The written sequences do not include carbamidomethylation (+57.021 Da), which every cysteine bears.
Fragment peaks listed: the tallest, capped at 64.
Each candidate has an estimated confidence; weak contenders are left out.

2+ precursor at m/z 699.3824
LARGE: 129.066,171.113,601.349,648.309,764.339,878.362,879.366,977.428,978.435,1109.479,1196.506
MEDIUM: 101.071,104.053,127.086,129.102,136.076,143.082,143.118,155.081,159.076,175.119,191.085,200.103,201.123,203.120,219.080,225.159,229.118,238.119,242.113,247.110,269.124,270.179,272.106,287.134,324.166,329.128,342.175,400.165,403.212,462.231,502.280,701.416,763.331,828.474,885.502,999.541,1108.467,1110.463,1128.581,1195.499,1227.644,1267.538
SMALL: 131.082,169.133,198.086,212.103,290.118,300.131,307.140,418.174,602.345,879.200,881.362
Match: AVVENGQVVVRPM (confidence 0.99)
Modified residues: none
Calculated mass: 1396.7497 Da
Error: +0.4 ppm
Specificity: one end was not made by the enzyme
Labelled peaks:
| m/z | ion |
|---|---|
| 171.113 | b2+ |
| 601.349 | y5+ |
| 143.118 | a2+ |
| 999.541 | y9+ |
| 403.212 | y3+ |
| 101.071 | imm Q |
| 1128.581 | y10+ |
| 885.502 | y8+ |
| 502.280 | y4+ |
| 270.179 | b3+ |
| 247.110 | y2+ |
| 104.053 | imm M |
| 1227.644 | y11+ |
| 828.474 | y7+ |
| 300.131 | internal NGQ |

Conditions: The protease used was trypsin. MS instrument: Q Exactive HF | fragmentation: HCD.